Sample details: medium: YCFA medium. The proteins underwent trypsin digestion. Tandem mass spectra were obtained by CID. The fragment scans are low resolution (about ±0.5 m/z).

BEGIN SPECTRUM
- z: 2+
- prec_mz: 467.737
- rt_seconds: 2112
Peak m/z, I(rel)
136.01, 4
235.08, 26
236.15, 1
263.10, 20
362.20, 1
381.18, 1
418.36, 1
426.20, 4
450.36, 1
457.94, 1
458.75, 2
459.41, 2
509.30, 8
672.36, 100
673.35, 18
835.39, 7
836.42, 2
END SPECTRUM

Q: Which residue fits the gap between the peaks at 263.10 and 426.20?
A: The spacing of 163.10 matches tyrosine (Y), whose residue mass is 163.06.

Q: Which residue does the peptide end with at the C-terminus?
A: Lysine, K.

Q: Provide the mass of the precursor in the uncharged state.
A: Subtract 1.00728 from the m/z and multiply the result by 2: 933.459 Da.

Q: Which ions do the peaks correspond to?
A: 672.36: y5, 235.08: a2, 263.10: b2, 673.35: y5 isotope, 509.30: y4, 835.39: y6, 136.01: imm Y, 426.20: b3, 458.75: prec-H2O 2+, 836.42: y6 isotope, 362.20: y3

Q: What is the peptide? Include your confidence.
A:
- VYYFNTK | secure

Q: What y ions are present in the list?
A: y3, y4, y5 and y6.

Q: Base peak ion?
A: m/z 672.36 is assigned as y5, that is, the last 5 residues (YFNTK), charge 1+.

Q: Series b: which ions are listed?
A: b2 and b3.

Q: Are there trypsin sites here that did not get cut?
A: No, none.